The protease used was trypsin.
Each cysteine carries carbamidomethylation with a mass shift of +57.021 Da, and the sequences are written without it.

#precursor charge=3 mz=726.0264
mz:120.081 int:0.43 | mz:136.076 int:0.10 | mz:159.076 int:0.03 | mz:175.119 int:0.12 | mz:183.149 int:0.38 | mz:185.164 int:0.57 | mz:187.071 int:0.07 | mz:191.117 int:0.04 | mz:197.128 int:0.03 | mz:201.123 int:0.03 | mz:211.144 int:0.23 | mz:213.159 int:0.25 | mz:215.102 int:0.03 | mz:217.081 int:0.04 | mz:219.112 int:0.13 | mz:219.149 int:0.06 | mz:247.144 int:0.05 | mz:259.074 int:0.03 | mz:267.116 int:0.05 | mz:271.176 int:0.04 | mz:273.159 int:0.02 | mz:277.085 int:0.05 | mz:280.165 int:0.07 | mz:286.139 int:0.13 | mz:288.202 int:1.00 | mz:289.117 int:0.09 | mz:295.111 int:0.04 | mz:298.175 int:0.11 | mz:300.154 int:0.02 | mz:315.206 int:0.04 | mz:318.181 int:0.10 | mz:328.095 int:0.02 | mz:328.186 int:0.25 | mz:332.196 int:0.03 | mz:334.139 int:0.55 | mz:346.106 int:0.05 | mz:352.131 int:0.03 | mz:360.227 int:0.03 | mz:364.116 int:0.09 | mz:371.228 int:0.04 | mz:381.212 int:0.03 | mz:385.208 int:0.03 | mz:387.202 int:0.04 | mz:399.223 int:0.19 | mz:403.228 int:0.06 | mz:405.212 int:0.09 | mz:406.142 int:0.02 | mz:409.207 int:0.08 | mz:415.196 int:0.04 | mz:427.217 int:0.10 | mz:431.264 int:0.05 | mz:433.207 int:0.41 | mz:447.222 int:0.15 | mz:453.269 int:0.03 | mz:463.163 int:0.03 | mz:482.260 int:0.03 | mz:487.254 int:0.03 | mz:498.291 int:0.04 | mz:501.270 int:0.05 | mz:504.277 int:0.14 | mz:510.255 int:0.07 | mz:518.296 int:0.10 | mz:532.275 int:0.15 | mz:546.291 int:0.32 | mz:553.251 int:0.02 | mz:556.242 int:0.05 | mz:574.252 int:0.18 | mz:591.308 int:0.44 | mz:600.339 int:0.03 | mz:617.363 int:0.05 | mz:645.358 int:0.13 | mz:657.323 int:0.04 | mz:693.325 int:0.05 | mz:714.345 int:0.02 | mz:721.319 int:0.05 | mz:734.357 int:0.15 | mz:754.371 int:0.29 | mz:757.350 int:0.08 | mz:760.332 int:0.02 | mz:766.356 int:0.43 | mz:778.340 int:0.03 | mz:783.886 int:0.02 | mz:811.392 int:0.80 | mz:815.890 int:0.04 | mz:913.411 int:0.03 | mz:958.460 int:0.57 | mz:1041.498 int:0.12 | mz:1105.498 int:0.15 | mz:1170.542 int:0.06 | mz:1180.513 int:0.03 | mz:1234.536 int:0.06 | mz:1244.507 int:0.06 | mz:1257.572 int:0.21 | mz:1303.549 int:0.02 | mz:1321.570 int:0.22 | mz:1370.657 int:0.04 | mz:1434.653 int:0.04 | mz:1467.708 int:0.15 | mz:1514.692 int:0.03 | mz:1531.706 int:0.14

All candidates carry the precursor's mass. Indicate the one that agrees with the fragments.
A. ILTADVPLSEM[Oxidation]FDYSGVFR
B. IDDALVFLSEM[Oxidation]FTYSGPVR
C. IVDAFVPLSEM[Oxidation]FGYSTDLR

C.

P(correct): 99%
Ion assignments: Imm-F (120.08), Imm-Y (136.08), internal-DA-CO (159.08), y1 (175.12), internal-PL-CO (183.15), a2 (185.16), internal-DA (187.07), internal-AF-CO (191.12), internal-VP (197.13), internal-LS (201.12), internal-PL (211.14), b2 (213.16), internal-VD (215.10), internal-SE (217.08), internal-AF (219.11), internal-FV-CO (219.15), internal-FV (247.14), internal-EM[Oxidation]-H2O (259.07), internal-M[Oxidation]F-CO (267.12), y2-NH3 (271.18), internal-EM[Oxidation] (277.09), internal-PLS-H2O (280.17), internal-VDA (286.14), y2 (288.20), internal-M[Oxidation]F (295.11), internal-PLS (298.18), internal-AFV (318.18), b3 (328.19), internal-DAF (334.14), internal-SEM[Oxidation]-H2O (346.11), internal-M[Oxidation]FG (352.13), internal-SEM[Oxidation] (364.12), a4 (371.23), b4-H2O (381.21), b4 (399.22), y3 (403.23), internal-PLSE (427.22), internal-VDAF (433.21), y4-NH3 (487.25), y4 (504.28), a5 (518.30), b5 (546.29), y9++ (553.25), internal-PLSEM[Oxidation] (574.25), y5 (591.31), a6 (617.36), b6 (645.36), internal-PLSEM[Oxidation]F (721.32), y13-CH4SO++ (734.36), y6 (754.37), y13-H2O++ (757.35), y13++ (766.36), y14-CH4SO++ (783.89), y7 (811.39), y14++ (815.89), y8 (958.46), y9-CH4SO (1041.50), y9 (1105.50), y10-CH4SO (1170.54), y10 (1234.54), y11-CH4SO (1257.57), y11-H2O (1303.55), y11 (1321.57), y12-CH4SO (1370.66), y12 (1434.65), y13-CH4SO (1467.71), y13-NH3 (1514.69), y13 (1531.71)